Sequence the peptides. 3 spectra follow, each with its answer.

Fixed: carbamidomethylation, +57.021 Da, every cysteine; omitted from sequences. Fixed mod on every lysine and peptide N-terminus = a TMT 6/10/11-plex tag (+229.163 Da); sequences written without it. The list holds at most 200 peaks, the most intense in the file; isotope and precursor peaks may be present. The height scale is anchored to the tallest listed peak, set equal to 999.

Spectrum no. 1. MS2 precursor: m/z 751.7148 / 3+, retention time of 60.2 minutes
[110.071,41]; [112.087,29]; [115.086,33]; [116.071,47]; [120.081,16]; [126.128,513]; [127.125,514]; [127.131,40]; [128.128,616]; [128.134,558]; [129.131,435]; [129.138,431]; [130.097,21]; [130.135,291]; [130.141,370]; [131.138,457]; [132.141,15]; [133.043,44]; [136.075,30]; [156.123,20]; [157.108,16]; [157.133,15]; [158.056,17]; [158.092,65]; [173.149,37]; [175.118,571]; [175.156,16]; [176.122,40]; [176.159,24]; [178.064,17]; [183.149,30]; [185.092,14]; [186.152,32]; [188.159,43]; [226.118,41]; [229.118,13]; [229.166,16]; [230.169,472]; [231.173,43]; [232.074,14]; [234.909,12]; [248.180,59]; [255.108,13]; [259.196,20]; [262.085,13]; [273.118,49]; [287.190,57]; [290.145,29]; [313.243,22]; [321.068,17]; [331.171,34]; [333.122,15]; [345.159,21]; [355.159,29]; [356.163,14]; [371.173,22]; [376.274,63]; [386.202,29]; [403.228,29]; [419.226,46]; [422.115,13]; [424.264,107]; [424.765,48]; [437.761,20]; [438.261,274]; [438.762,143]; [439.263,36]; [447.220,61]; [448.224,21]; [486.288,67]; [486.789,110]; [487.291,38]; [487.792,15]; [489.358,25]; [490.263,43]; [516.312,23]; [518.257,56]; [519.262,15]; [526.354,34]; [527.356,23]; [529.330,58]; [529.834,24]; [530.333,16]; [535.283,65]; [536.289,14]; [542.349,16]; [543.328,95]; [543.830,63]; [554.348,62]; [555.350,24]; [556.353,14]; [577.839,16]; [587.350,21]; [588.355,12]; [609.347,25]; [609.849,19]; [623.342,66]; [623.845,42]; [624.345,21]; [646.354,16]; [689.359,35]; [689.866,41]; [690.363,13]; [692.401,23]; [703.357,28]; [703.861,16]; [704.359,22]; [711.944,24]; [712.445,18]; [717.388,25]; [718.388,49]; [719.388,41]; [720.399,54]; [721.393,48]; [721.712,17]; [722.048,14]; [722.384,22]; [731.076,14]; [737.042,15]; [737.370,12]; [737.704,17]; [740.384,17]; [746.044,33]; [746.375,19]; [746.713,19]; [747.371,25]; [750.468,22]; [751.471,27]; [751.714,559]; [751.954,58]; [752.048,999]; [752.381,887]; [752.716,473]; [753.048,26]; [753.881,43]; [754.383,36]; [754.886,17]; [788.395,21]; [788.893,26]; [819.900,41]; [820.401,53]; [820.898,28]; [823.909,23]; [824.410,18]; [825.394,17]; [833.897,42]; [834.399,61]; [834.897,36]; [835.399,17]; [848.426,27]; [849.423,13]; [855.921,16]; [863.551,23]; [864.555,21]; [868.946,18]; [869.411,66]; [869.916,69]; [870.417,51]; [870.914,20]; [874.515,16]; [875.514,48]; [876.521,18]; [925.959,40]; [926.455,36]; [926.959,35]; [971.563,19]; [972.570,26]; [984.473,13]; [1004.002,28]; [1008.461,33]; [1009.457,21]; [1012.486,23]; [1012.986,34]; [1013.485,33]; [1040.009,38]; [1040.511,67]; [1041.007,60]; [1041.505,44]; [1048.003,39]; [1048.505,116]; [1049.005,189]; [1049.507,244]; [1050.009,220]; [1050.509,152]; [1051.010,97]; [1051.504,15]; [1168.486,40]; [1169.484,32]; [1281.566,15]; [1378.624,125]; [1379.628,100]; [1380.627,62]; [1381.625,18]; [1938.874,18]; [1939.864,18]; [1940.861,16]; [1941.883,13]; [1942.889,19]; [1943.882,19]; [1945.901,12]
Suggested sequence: GCAKPLCCTCALLDR
Posterior probability: 99%
Backbone bonds with an ion: 14 of 14; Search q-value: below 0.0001; From protein: Protein PML (Pml, Q60953)
Peak annotations: precursor³⁺ isotope 752.048 | precursor³⁺ 2nd isotope 752.381 | tag reporter 128.128 | y1 175.118 | precursor³⁺ 751.714 | tag reporter 128.134 | tag reporter 127.125 | tag reporter 126.128 | precursor³⁺ 3rd isotope 752.716 | whole tag 230.169 | tag reporter 131.138 | tag reporter 129.131 | tag reporter 129.138 | tag reporter 130.141 | tag reporter 130.135 | b4²⁺ 438.261 | b4²⁺ isotope 438.762 | y11 1378.624 | b5²⁺ 486.789 | y11 isotope 1379.628 | b6²⁺ 543.328 | b11²⁺ isotope 869.916 | b14²⁺ isotope 1040.511 | b7²⁺ 623.342 | b11²⁺ 869.411 | y1-NH3 158.092 | b6²⁺ isotope 543.830 | y11 2nd isotope 1380.627 | b2 447.220 | b10²⁺ isotope 834.399 | b14²⁺ 2nd isotope 1041.007 | b1 287.190 | b3 518.257 | b11²⁺ 2nd isotope 870.417 | y2-NH3 273.118 | b4 875.514 | a2 419.226 | b14²⁺ 3rd isotope 1041.505 | imm. C(cam) 133.043 | b9²⁺ 753.881 | a3 490.263 | whole tag isotope 231.173 | b10²⁺ 833.897 | b7²⁺ isotope 623.845 | tag reporter 127.131 | y9 1168.486 | b12²⁺ 925.959 | y1 isotope 176.122 | b14²⁺ 1040.009 | b5²⁺ isotope 487.291 | b9²⁺ isotope 754.383 | b12²⁺ isotope 926.455 | b4²⁺ 2nd isotope 439.263 | b10²⁺ 2nd isotope 834.897 | b12²⁺ 2nd isotope 926.959 | internal AKP 526.354 | y8 1008.461 | precursor-NH3³⁺ 746.044 | y9 isotope 1169.484 | y3 403.228 | y2 290.145 | y3-NH3 386.202 | imm. R-NH3 112.087 | b8²⁺ 703.357 | y7 848.426 | b5 972.570 | y6 747.371 | y4 516.312 | internal AKP isotope 527.356 | b8²⁺ 2nd isotope 704.359 | internal PLC 371.173 | y5 587.350 | y8 isotope 1009.457 | b7²⁺ 2nd isotope 624.345 | internal CAL 345.159 | b2 isotope 448.224 | a1 259.196 | b11²⁺ 3rd isotope 870.914 | precursor-NH3³⁺ isotope 746.375 | precursor-NH3³⁺ 2nd isotope 746.713 | b4 isotope 876.521 | y11 3rd isotope 1381.625 | b10²⁺ 3rd isotope 835.399 | b9²⁺ 2nd isotope 754.886 | internal CC 321.068 | y1-H2O 157.108 | b8²⁺ isotope 703.861 | b3 isotope 519.262 | b5²⁺ 2nd isotope 487.792 | internal TCA 333.122 | tag reporter isotope 132.141 | y10 1281.566 | internal CA 232.074 | internal LD 229.118 | internal CCT 422.115 | y7 isotope 849.423 | internal CT 262.085 | y5 isotope 588.355

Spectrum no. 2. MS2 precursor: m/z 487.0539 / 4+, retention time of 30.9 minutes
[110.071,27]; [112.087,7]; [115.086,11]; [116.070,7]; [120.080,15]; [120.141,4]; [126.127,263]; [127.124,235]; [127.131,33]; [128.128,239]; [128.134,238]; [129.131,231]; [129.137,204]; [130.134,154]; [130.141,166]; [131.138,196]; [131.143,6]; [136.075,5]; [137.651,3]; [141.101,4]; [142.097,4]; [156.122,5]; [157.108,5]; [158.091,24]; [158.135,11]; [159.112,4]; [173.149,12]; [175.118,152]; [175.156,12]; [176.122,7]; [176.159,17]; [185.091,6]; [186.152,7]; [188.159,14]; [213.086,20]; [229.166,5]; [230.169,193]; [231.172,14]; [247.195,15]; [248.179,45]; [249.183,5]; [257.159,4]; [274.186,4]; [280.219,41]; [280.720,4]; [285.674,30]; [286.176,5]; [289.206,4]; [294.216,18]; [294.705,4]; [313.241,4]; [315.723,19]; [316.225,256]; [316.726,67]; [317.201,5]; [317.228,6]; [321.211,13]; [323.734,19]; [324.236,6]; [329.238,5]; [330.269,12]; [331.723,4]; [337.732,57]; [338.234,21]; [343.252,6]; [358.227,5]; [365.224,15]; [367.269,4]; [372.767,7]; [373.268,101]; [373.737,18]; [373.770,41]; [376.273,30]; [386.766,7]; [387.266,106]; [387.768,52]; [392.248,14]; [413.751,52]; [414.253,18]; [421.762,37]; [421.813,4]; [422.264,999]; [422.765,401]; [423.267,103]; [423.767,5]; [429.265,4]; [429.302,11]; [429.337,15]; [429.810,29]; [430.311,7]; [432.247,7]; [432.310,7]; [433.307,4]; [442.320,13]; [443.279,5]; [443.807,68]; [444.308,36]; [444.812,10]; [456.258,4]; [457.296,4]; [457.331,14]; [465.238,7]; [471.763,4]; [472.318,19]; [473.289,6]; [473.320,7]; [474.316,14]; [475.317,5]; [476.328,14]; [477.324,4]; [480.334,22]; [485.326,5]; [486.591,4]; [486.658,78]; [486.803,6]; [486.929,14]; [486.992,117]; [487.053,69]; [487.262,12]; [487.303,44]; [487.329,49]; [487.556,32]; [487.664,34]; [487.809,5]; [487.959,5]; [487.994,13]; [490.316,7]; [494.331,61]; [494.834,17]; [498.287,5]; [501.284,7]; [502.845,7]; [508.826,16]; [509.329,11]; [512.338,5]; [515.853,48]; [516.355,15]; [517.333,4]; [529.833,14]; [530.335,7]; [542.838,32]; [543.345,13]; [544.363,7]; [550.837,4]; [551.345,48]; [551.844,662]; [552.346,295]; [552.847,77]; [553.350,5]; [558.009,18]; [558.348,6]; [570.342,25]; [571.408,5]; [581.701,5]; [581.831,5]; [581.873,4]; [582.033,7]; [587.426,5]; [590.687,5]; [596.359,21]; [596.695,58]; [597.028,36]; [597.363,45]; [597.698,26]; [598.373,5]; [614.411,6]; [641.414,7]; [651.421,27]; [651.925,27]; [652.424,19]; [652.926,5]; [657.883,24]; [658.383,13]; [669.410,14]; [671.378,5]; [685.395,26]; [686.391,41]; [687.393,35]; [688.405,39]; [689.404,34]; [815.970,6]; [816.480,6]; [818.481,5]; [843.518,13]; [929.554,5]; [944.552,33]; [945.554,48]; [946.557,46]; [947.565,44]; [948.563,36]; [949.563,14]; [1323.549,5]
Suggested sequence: KSVLTDPDKVR
Posterior probability: 99%
Backbone bonds with an ion: 10 of 10; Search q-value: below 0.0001; From protein: Lysine-specific demethylase 3A (Kdm3a, Q6PCM1)
Peak annotations: y5²⁺ 422.264 | b6²⁺ 551.844 | y5²⁺ isotope 422.765 | b6²⁺ isotope 552.346 | tag reporter 126.127 | y3²⁺ 316.225 | tag reporter 128.128 | tag reporter 128.134 | tag reporter 127.124 | tag reporter 129.131 | tag reporter 129.137 | tag reporter 131.138 | whole tag 230.169 | tag reporter 130.141 | tag reporter 130.134 | y1 175.118 | b3²⁺ 387.266 | y5²⁺ 2nd isotope 423.267 | b6²⁺ 2nd isotope 552.847 | precursor⁴⁺ 487.053 | b4²⁺ 443.807 | y3²⁺ isotope 316.726 | b5²⁺ 494.331 | b2²⁺ 337.732 | y5-NH3²⁺ 413.751 | b3²⁺ isotope 387.768 | precursor⁴⁺ isotope 487.303 | b4²⁺ isotope 444.308 | tag reporter 127.131 | b6-H2O²⁺ 542.838 | precursor⁴⁺ 2nd isotope 487.556 | internal PDK 570.342 | y1-NH3 158.091 | b8²⁺ 657.883 | b2²⁺ isotope 338.234 | internal DP 213.086 | b1²⁺ 294.216 | y5-NH3²⁺ isotope 414.253 | y4²⁺ 373.737 | b9³⁺ 558.009 | b5²⁺ isotope 494.834 | internal KV-CO 429.337 | y4-NH3²⁺ 365.224 | internal KV 457.331 | whole tag isotope 231.172 | internal PDKV 669.410 | b6-H2O²⁺ isotope 543.345 | y5 843.518 | b8²⁺ isotope 658.383 | b4²⁺ 2nd isotope 444.812 | y1 isotope 176.122 | imm. R-NH3 112.087 | internal DK 473.289 | internal DP-CO 185.091 | tag reporter 131.143 | y3²⁺ 2nd isotope 317.228 | b9³⁺ isotope 558.348 | y3-NH3 614.411 | precursor⁴⁺ 3rd isotope 487.809 | y5²⁺ 3rd isotope 423.767 | y1-H2O 157.108 | b6²⁺ 3rd isotope 553.350 | y10-NH3²⁺ 671.378 | b1 587.426 | b5-H2O²⁺ 485.326 | y2 274.186 | y2-NH3 257.159

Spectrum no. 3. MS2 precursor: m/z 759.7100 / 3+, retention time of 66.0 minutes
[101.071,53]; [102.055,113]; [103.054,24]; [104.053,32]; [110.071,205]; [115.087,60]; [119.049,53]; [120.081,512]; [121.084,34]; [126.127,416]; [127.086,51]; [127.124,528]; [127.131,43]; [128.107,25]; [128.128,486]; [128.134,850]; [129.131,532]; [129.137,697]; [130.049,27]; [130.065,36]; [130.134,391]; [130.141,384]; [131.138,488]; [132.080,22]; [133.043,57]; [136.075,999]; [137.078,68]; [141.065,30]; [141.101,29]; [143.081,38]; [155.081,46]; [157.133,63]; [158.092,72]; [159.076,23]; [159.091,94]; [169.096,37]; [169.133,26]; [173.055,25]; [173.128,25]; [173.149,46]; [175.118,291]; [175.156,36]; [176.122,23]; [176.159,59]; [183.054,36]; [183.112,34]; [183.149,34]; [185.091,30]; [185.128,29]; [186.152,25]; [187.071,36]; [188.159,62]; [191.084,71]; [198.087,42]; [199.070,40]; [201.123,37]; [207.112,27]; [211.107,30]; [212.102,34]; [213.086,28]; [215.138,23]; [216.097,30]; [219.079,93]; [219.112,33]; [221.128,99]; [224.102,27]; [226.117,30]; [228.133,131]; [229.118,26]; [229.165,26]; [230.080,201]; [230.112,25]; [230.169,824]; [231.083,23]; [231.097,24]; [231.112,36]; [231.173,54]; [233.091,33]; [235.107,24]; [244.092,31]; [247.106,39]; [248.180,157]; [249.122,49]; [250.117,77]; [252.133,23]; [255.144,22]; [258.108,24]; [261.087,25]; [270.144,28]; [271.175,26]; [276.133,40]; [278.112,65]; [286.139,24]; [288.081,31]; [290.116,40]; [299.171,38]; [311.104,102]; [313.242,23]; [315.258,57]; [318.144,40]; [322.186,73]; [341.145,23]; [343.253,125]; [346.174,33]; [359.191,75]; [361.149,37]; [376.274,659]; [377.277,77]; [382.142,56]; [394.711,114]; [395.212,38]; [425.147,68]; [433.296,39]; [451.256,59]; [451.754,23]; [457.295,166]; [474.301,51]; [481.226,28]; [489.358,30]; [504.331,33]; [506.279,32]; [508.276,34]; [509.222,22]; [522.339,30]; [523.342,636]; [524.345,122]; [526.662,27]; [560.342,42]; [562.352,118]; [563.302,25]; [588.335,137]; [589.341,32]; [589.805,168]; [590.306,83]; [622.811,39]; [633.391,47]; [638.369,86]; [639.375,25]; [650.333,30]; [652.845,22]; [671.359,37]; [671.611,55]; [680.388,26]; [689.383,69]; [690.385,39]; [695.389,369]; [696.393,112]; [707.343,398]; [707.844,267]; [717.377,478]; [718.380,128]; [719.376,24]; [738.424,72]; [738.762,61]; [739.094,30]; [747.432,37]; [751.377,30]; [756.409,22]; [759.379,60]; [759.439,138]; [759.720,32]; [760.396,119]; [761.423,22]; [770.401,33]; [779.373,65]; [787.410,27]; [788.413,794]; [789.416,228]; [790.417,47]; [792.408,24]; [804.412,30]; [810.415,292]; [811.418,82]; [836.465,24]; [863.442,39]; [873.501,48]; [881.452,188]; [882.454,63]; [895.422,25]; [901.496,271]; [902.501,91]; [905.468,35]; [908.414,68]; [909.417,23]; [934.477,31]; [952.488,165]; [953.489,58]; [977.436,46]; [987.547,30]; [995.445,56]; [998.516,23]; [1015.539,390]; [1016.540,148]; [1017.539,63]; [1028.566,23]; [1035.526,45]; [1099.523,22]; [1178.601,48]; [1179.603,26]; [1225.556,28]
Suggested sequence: LNMEAINYM[+15.9949]AADGDFK
Posterior probability: 99%
Backbone bonds with an ion: 15 of 15; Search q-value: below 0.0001; From protein: Galectin-1 (Lgals1, P16045)
Peak annotations: imm. Y 136.075 | tag reporter 128.134 | whole tag 230.169 | b5 788.413 | tag reporter 129.137 | y1 376.274 | y2 523.342 | tag reporter 129.131 | tag reporter 127.124 | imm. F 120.081 | tag reporter 131.138 | tag reporter 128.128 | b4 717.377 | tag reporter 126.127 | tag reporter 130.134 | b7 1015.539 | tag reporter 130.141 | y4 695.389 | y5 810.415 | b6 901.496 | b5 isotope 789.416 | y6 881.452 | b2 457.295 | y7 952.488 | b7 isotope 1016.540 | b3 588.335 | internal IN 228.133 | b4 isotope 718.380 | b1 343.253 | y2 isotope 524.345 | imm. E 102.055 | y4 isotope 696.393 | internal YM[+15.9949] 311.104 | internal M[+15.9949]A 219.079 | b6 isotope 902.501 | y3 638.369 | y5 isotope 811.418 | y1 isotope 377.277 | internal NY-CO 250.117 | internal M[+15.9949]A-CO 191.084 | a4 689.383 | imm. Y isotope 137.078 | internal NYM[+15.9949] 425.147 | internal NY 278.112 | y6 isotope 882.454 | internal AI-CO 157.133 | b7 2nd isotope 1017.539 | internal AA-CO 115.087 | y7 isotope 953.489 | a1 315.258 | internal YM[+15.9949]A 382.142 | a6 873.501 | b8 1178.601 | b5 2nd isotope 790.417 | y8-CH4SO 1035.526 | tag reporter 127.131 | a3 560.342 | internal M[+15.9949]AA 290.116 | y6-H2O 863.442 | a4 isotope 690.385 | internal AA 143.081 | internal AIN 299.171 | internal AD 187.071 | imm. F isotope 121.084 | b5-H2O 770.401 | imm. M 104.053 | b3 isotope 589.341 | internal DGD 288.081 | internal ADG 244.092 | y7-H2O 934.477 | a7 987.547 | internal AI 185.128 | b8 isotope 1179.603 | y3 isotope 639.375 | internal ME 261.087 | internal DG 173.055 | b4 2nd isotope 719.376 | y5-H2O 792.408 | internal AAD 258.108 | internal AD-CO 159.076 | b7-NH3 998.516 | y8 1099.523

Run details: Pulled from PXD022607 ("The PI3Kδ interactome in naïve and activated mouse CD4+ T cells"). Source organism: Mus musculus. Conditions of this sample: material: CD4+ T cell blasts; extract: streptavidin affinity purification; mixed: p110δ-AviTag vs control pull-down, unstimulated vs TCR-stimulated. The protease used was trypsin. Peptides were fragmented with HCD and the spectra were recorded on Q Exactive Plus.